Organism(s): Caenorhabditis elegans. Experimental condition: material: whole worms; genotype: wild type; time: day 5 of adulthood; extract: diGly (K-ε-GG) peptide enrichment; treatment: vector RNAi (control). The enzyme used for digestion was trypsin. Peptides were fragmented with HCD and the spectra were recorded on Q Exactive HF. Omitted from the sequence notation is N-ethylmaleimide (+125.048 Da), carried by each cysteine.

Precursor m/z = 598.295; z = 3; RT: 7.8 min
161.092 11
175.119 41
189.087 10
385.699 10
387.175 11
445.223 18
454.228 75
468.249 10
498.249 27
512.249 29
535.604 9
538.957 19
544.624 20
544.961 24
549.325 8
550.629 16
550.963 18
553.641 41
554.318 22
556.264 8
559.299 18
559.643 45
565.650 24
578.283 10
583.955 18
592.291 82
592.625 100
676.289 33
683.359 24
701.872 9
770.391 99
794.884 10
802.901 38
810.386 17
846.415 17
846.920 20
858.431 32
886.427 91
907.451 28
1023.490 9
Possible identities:
#1 TSSDREPLHSEK[+114.0429]HR - confident
Mods: a diglycine remnant of ubiquitin on K12; Chemical formula: C72H117N27O27; Calculated monoisotopic mass: 1791.8612 Da; Matched intensity: 73%; Backbone bonds with an ion: 10 of 13; Species: Caenorhabditis elegans; Precursor neutral mass: 1791.863 Da; Residues the ladder does not order: S3-D4, R5-E6, K12-H13
Assigned peaks: 161.092: a2, 175.119: y1, 189.087: b2, 385.699: y5 2+, 387.175: b7 2+, 445.223: y6-H2O 2+, 454.228: y6 2+, 512.249: b9 2+, 535.604: y12 3+, 554.318: y3, 559.299: y8 2+, 592.291: precursor-H2O 3+, 592.625: precursor-NH3 3+, 676.289: b6, 683.359: y4, 701.872: y10 2+, 770.391: y5, 802.901: y12 2+, 846.415: y13 2+, 846.920: y13 2+ iso1, 858.431: a8, 886.427: b8, 907.451: y6, 1023.490: b9